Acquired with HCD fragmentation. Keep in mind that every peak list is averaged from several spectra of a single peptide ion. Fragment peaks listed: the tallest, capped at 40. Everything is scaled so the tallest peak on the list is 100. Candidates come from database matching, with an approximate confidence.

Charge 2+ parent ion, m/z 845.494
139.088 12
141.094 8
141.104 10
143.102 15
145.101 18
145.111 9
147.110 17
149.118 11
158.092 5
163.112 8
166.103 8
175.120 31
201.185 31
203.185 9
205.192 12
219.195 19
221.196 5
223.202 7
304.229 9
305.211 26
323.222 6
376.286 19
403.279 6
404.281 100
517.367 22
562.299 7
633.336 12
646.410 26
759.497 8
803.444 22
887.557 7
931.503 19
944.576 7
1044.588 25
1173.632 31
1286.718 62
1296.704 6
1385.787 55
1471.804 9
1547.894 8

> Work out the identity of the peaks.
404.281: b1, 1286.718: y13, 1173.632: y12, 175.120: y1, 646.410: b3, 305.211: whole tag, 1044.588: y11, 517.367: b2, 803.444: y9, 931.503: y10, 376.286: a1, 633.336: y7, 759.497: b4, 944.576: b6, 562.299: y6, 887.557: b5, 158.092: y1-NH3

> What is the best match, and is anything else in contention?
1. (itraq8)-VIELQGIAGTSAAR	99%

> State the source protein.
Ribose import binding protein RbsB (rbsB, P02925), residues 151 to 164.